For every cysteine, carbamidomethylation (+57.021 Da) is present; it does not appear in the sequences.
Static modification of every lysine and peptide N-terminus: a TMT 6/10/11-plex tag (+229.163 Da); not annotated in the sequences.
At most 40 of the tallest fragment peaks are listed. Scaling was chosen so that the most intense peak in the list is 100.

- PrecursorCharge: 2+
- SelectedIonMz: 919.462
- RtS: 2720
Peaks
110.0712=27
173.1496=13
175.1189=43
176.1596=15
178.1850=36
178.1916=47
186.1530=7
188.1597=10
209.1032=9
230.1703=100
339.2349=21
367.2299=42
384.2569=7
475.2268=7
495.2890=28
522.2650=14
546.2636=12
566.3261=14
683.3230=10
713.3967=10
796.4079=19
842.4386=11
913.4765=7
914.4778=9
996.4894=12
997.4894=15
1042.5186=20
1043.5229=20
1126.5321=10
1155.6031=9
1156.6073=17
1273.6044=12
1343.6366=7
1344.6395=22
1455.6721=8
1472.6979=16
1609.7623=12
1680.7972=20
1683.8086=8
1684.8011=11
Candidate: HQAFEAELHANADR
Est. probability: 99%
Modifications: only the fixed ones; Backbone bonds with an ion: 11 of 13; Taxon: Homo sapiens; Precursor neutral mass: 1836.909 Da; Order not shown by the fragments: N11-D13
Explained peaks:
m/z 110.0712: H immonium
m/z 175.1189: y1
m/z 209.1032: int HA
m/z 230.1703: cleaved tag
m/z 339.2349: a1
m/z 367.2299: b1
m/z 475.2268: y4
m/z 495.2890: b2
m/z 546.2636: y5
m/z 566.3261: b3
m/z 683.3230: y6
m/z 713.3967: b4
m/z 796.4079: y7
m/z 842.4386: b5
m/z 913.4765: b6
m/z 996.4894: y9
m/z 1042.5186: b7
m/z 1043.5229: b7 isotope
m/z 1155.6031: b8
m/z 1343.6366: y12

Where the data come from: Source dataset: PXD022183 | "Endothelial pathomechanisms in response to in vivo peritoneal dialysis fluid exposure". Species sampled: Homo sapiens. The digesting enzyme was trypsin. Mass spectrometer Q Exactive, fragmentation HCD.